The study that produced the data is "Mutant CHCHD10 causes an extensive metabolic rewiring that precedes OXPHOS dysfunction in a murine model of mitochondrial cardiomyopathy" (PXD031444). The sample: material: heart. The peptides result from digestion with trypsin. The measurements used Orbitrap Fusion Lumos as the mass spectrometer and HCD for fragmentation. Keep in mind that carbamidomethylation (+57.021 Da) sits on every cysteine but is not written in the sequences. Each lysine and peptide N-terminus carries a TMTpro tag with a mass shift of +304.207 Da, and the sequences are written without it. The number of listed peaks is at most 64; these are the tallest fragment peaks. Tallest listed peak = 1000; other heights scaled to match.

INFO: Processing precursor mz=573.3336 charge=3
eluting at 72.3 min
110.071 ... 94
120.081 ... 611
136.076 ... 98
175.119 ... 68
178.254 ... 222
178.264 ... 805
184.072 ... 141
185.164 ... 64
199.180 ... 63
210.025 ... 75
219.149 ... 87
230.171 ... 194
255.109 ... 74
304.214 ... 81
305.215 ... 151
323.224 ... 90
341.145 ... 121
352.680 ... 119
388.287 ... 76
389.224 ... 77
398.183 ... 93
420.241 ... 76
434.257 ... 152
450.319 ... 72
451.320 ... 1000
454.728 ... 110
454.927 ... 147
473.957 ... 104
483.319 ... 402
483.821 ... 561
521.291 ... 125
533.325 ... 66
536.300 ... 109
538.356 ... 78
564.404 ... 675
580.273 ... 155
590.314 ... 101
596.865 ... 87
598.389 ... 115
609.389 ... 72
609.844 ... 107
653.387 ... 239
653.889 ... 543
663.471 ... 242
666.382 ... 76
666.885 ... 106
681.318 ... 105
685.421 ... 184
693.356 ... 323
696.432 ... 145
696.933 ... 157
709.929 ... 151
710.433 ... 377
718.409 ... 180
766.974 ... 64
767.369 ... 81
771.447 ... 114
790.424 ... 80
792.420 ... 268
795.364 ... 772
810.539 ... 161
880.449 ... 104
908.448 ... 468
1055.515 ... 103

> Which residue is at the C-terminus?
Lysine (K).

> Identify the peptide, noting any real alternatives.
ESCNLFVLK [0.99]

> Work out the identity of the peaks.
120.081,Imm-F
305.215,cleaved tag
434.257,b1
451.320,y1
521.291,b2
564.404,y2
663.471,y3
681.318,b3
767.369,a4
795.364,b4
810.539,y4
880.449,a5
908.448,b5
1055.515,b6

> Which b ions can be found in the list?
b1, b2, b3, b4, b5 and b6.